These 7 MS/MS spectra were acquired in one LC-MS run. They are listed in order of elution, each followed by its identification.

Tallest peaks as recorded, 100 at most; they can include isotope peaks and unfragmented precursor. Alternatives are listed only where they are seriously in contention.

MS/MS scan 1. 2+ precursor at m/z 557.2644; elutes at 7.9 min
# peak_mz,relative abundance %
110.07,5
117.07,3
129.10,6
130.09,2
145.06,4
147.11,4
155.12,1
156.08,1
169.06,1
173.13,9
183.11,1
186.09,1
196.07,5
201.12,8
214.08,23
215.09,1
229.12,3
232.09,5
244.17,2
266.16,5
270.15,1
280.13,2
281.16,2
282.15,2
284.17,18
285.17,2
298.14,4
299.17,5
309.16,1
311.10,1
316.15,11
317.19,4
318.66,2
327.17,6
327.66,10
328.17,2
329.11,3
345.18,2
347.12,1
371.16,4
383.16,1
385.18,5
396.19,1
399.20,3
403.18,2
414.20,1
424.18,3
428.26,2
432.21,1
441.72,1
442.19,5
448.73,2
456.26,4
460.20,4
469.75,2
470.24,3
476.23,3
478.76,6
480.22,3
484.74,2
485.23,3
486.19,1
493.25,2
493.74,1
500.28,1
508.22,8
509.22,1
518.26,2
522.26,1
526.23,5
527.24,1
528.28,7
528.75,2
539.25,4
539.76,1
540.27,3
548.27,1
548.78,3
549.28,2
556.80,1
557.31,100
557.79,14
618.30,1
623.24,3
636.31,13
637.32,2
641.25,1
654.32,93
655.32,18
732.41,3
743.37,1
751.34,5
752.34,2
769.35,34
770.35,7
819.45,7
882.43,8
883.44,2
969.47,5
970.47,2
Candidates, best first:
- GSSLDPSADHK [high]
Calculated monoisotopic mass: 1112.5098 Da
Mass error: +4.0 ppm
Cleavages seen: 9 of 10
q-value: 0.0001
Fragment annotation: 110.07 Imm-H; 117.07 a2; 129.10 y1-18; 130.09 y1-17; 145.06 b2; 147.11 y1; 173.13 int SL-28; 183.11 int SL-18; 201.12 int SL; 214.08 b3-18; 215.09 b3-18 iso1; 229.12 int LD; 232.09 b3; 266.16 y2-18; 284.17 y2; 285.17 y2 iso1; 298.14 int SLD-18; 316.15 int SLD; 317.19 a4; 318.66 y6-18(2+); 327.17 b4-18; 327.66 y6(2+); 328.17 y6(2+) iso1; 345.18 b4; 371.16 int DPSA; 385.18 y7(2+); 399.20 y3; 403.18 int SSLD; 432.21 a5; 441.72 y8(2+); 442.19 b5-18; 460.20 b5; 470.24 y4; 476.23 y9-18(2+); 485.23 y9(2+); 508.22 int PSADH; 509.22 int PSADH iso1; 528.75 y10(2+); 539.25 b6-18; 636.31 y6-18; 637.32 y6-18 iso1; 654.32 y6; 655.32 y6 iso1; 751.34 y7-18; 752.34 y7-18 iso1; 769.35 y7; 770.35 y7 iso1; 882.43 y8; 883.44 y8 iso1; 969.47 y9; 970.47 y9 iso1

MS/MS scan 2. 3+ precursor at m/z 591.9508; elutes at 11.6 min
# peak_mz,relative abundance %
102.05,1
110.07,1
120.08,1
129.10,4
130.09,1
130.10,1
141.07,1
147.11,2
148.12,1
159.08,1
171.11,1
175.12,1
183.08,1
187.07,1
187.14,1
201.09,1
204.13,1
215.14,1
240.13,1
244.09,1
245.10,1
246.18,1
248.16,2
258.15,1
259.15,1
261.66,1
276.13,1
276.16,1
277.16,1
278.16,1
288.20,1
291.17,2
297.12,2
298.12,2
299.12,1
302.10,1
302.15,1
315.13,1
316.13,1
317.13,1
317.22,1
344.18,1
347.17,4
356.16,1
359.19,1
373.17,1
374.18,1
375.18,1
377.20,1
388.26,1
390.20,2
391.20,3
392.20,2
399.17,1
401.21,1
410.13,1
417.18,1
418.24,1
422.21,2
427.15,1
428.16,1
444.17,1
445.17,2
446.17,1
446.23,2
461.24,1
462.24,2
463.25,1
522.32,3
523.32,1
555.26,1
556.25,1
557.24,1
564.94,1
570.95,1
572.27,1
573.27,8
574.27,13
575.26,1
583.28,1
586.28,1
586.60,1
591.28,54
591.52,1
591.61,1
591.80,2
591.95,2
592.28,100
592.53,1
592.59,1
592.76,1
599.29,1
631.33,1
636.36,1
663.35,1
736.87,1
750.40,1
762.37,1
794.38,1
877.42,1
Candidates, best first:
- ADDFKTAQM[Oxidation]NNPHLR [fairly high]
Calculated monoisotopic mass: 1772.8264 Da
Mass error: +2.3 ppm
Cleavages seen: 10 of 14
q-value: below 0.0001
Fragment annotation: 110.07 Imm-H; 120.08 Imm-F; 159.08 a2; 175.12 y1; 187.07 b2; 261.66 y4(2+); 288.20 y2; 302.10 b3; 522.32 y4; 523.32 y4 iso1; 586.28 p-17(3+); 591.95 p(3+); 599.29 y10(2+); 636.36 y5; 663.35 y11(2+); 736.87 y12(2+); 750.40 y6; 794.38 y13(2+); 877.42 b8

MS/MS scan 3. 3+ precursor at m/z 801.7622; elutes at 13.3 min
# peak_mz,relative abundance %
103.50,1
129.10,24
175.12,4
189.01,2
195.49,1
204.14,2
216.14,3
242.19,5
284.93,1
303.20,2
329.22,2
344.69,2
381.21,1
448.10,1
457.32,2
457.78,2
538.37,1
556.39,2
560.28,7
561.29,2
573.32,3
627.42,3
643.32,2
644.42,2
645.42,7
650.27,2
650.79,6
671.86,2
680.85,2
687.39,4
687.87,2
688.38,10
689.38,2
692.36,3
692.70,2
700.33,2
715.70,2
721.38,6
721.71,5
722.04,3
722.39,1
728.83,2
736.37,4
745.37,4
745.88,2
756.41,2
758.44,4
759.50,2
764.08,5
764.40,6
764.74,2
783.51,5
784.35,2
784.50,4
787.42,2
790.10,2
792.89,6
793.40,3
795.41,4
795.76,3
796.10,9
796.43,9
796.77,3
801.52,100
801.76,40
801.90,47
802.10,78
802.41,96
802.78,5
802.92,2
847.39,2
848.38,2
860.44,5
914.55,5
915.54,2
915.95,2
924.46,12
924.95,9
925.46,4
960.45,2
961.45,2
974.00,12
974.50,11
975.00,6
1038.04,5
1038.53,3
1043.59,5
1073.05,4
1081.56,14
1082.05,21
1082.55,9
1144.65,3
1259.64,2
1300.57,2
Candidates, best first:
- LKSKVEESETQTEILKQQER [high]
Calculated monoisotopic mass: 2402.2653 Da
Mass error: -0.2 ppm
Cleavages seen: 13 of 19
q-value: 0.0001
Fragment annotation: 175.12 y1; 216.14 int KS; 242.19 b2; 329.22 b3; 344.69 y5(2+); 457.32 b4; 457.78 y7(2+); 538.37 b5-18; 556.39 b5; 560.28 y4; 671.86 b12-18(2+); 680.85 b12(2+); 687.39 y11(2+); 688.38 y5; 689.38 y5 iso1; 692.36 y17(3+); 736.37 b13-18(2+); 745.37 b13(2+); 745.88 b13(2+) iso1; 764.08 y19(3+); 793.40 b14-17(2+); 795.41 y13(2+); 795.76 p-18(3+); 796.10 p-17(3+); 796.43 p-17(3+) iso1; 796.77 p-17(3+) iso2; 914.55 y7; 915.95 y15-17(2+); 924.46 y15(2+); 924.95 y15(2+) iso1; 925.46 y15(2+) iso2; 974.00 y16(2+); 974.50 y16(2+) iso1; 975.00 y16(2+) iso2; 1038.04 y17(2+); 1038.53 y17(2+) iso1; 1043.59 y8; 1073.05 y18-17(2+); 1081.56 y18(2+); 1082.05 y18(2+) iso1; 1082.55 y18(2+) iso2; 1144.65 y9; 1259.64 b11

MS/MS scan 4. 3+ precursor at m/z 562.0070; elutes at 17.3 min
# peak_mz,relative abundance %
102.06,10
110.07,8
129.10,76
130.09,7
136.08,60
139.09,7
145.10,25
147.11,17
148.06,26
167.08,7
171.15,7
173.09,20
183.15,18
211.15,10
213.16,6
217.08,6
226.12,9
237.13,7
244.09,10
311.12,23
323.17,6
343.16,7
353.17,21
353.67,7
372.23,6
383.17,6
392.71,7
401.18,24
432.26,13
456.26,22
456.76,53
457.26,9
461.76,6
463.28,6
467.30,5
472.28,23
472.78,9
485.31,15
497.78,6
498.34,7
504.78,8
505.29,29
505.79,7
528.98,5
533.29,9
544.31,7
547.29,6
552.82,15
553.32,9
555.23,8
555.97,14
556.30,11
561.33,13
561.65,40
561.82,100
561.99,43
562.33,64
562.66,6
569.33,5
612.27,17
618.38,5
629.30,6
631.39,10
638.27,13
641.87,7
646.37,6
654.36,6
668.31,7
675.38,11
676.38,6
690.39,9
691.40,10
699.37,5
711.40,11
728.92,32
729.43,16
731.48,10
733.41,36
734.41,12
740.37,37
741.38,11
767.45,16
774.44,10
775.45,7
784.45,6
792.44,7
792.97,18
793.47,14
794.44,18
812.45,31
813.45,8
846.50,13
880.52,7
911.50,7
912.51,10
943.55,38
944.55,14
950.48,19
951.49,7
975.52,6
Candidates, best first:
- VKERPETILELTKK [fairly high]
Calculated monoisotopic mass: 1682.9931 Da
Mass error: +3.6 ppm
Cleavages seen: 4 of 13
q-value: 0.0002
Fragment annotation: 102.06 Imm-E; 129.10 y1-18; 130.09 y1-17; 147.11 y1; 211.15 b2-17; 528.98 y13(3+); 618.38 y5; 728.92 y12(2+); 729.43 y12(2+) iso1; 784.45 y13-17(2+); 792.97 y13(2+); 793.47 y13(2+) iso1
Probably mixed in: TAAKLPETYE/2 at m/z 561.79, with 148.06 y1; 173.09 b2; 311.12 y2; 372.23 b4; 485.31 b5; 638.27 y5; 711.40 b7; 812.45 b8; 950.48 y8; 975.52 b9

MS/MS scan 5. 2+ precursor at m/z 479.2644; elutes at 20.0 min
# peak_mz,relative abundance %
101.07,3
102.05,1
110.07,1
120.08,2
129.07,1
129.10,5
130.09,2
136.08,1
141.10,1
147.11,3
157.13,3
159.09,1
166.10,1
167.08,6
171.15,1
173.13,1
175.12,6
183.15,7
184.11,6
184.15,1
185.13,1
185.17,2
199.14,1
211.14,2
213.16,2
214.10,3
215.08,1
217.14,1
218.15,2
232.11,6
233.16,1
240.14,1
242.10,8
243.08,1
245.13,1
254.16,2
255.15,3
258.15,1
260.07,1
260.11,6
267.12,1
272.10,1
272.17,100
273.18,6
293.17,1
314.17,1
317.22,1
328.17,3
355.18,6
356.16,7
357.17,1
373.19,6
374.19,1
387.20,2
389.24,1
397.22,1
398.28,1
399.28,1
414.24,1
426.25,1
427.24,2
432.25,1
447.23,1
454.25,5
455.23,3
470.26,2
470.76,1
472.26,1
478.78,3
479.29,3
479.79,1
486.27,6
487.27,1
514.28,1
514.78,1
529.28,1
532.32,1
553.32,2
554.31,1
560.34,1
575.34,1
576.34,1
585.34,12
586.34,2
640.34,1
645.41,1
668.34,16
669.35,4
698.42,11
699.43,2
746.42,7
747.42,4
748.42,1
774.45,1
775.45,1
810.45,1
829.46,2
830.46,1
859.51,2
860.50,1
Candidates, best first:
- QMIVVDPR [high]
Calculated monoisotopic mass: 956.5113 Da
Mass error: +3.0 ppm
Cleavages seen: 7 of 7
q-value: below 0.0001
Fragment annotation: 101.07 a1; 171.15 int VV-28; 175.12 y1; 185.17 int IV-28; 199.14 int VV; 213.16 int IV; 217.14 int MI-28; 232.11 a2; 242.10 b2-18; 243.08 b2-17; 245.13 int MI; 254.16 y2-18; 255.15 y2-17; 260.11 b2; 272.17 y2; 273.18 y2 iso1; 293.17 y5(2+); 314.17 int VVD; 355.18 b3-18; 356.16 b3-17; 357.17 b3-17 iso1; 373.19 b3; 374.19 b3 iso1; 387.20 y3; 454.25 b4-18; 455.23 b4-17; 470.26 p-18(2+); 470.76 p-18(2+) iso1; 472.26 b4; 486.27 y4; 487.27 y4 iso1; 553.32 b5-18; 585.34 y5; 586.34 y5 iso1; 668.34 b6-18; 669.35 b6-18 iso1; 698.42 y6; 699.43 y6 iso1; 829.46 y7; 830.46 y7 iso1

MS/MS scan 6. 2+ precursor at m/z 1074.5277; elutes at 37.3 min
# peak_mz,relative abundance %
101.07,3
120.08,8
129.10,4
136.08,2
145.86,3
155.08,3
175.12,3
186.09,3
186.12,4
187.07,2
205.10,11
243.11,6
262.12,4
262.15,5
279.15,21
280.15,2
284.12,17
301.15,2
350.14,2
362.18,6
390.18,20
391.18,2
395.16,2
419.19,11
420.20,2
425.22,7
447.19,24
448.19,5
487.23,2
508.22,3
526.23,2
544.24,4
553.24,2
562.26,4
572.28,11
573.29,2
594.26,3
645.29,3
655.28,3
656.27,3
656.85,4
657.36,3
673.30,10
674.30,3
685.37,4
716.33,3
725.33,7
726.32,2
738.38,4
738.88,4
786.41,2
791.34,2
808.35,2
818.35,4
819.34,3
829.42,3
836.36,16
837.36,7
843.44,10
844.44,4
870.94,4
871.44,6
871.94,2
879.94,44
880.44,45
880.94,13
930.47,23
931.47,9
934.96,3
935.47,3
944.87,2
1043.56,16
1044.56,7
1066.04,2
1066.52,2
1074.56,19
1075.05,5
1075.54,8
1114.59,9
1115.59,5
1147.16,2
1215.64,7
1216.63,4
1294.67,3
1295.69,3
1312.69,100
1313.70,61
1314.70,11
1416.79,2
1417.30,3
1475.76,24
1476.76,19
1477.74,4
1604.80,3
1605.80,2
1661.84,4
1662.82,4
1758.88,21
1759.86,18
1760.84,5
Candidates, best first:
- FGGQPGEYPTALSGTIFYSR [high]
Calculated monoisotopic mass: 2147.0324 Da
Mass error: +3.9 ppm
Cleavages seen: 18 of 19
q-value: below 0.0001
Fragment annotation: 101.07 Imm-Q; 120.08 Imm-F; 136.08 Imm-Y; 155.08 int PG; 175.12 y1; 186.09 int GQ; 187.07 int GE; 205.10 b2; 243.11 int GGQ; 262.12 b3; 262.15 y2; 284.12 int PGE; 350.14 int GEY; 362.18 a4; 390.18 b4; 391.18 b4 iso1; 425.22 y3; 447.19 int PGEY; 448.19 int PGEY iso1; 487.23 b5; 544.24 int PGEYP; 572.28 y4; 573.29 y4 iso1; 645.29 int PGEYPT; 655.28 b7-18; 656.27 b7-17; 656.85 y12(2+); 673.30 b7; 674.30 b7 iso1; 685.37 y5; 738.38 y13(2+); 738.88 y13(2+) iso1; 786.41 y6; 818.35 b8-18; 819.34 b8-17; 836.36 b8; 837.36 b8 iso1; 843.44 y7; 844.44 y7 iso1; 870.94 y16-18(2+); 871.44 y16-17(2+); 871.94 y16-17(2+) iso1; 879.94 y16(2+); 880.44 y16(2+) iso1; 880.94 y16(2+) iso2; 930.47 y8; 931.47 y8 iso1; 934.96 y17-18(2+); 1043.56 y9; 1044.56 y9 iso1; 1114.59 y10; 1115.59 y10 iso1; 1215.64 y11; 1216.63 y11 iso1; 1294.67 y12-18; 1312.69 y12; 1313.70 y12 iso1; 1314.70 y12 iso2; 1475.76 y13; 1476.76 y13 iso1; 1604.80 y14; 1605.80 y14 iso1; 1758.88 y16

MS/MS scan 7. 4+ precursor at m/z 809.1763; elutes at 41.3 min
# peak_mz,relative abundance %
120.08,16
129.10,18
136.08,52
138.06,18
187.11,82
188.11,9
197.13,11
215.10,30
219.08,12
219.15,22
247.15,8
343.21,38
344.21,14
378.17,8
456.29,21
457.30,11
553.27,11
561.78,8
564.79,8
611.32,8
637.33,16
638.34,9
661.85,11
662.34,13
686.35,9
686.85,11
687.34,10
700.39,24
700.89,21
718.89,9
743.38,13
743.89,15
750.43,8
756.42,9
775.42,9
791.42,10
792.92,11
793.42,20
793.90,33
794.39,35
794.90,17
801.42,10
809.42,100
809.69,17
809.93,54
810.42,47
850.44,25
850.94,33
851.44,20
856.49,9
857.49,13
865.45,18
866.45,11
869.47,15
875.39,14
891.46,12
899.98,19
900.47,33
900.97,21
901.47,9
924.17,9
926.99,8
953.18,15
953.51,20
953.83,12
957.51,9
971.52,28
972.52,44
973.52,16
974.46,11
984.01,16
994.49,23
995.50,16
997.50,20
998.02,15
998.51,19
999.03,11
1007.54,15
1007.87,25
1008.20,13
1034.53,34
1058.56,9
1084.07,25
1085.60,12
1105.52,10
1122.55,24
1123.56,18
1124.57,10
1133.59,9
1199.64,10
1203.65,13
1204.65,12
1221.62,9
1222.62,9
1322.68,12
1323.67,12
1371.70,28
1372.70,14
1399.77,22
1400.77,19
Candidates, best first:
- DVYSGLDKHLIETDLVLTVQEDITNM[Oxidation]KK [high]
Calculated monoisotopic mass: 3232.6537 Da
Mass error: +6.9 ppm
Cleavages seen: 13 of 27
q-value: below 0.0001
Fragment annotation: 129.10 y1-18; 136.08 Imm-Y; 187.11 a2; 188.11 a2 iso1; 215.10 b2; 378.17 b3; 553.27 y9-17(2+); 561.78 y9(2+); 564.79 b10(2+); 611.32 y10(2+); 637.33 y5; 638.34 y5 iso1; 661.85 y11(2+); 750.43 y6; 793.90 b14(2+); 794.39 b14(2+) iso1; 794.90 b14(2+) iso2; 850.44 b15(2+); 850.94 b15(2+) iso1; 851.44 b15(2+) iso2; 865.45 y7; 866.45 y7 iso1; 891.46 b16-17(2+); 899.98 b16(2+); 900.47 b16(2+) iso1; 900.97 b16(2+) iso2; 901.47 b16(2+) iso3; 994.49 y8; 995.50 y8 iso1; 998.02 b18-18(2+); 1105.52 y9-17; 1122.55 y9; 1123.56 y9 iso1; 1221.62 y10; 1222.62 y10 iso1; 1322.68 y11; 1323.67 y11 iso1

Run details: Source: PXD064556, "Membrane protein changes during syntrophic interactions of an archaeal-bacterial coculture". Organisms in this study: Nitratidesulfovibrio vulgaris str. Hildenborough and Methanococcus maripaludis S2. The study examines how membrane proteins change when the methanogenic archaeon Methanococcus maripaludis grows in syntrophic coculture with the bacterium Desulfovibrio vulgaris. Monocultures of each partner and cocultures were grown anaerobically in CCMA medium to stationary phase, in 5 biological replicates each, and analysed by label-free proteomics. Recorded for this sample: treatment: monoculture; material: whole cells; medium: CCMA medium, anaerobic, 37 °C; time: stationary phase. Enzymatic digestion was performed using trypsin. Fragmentation: HCD; instrument: Orbitrap Exploris 480.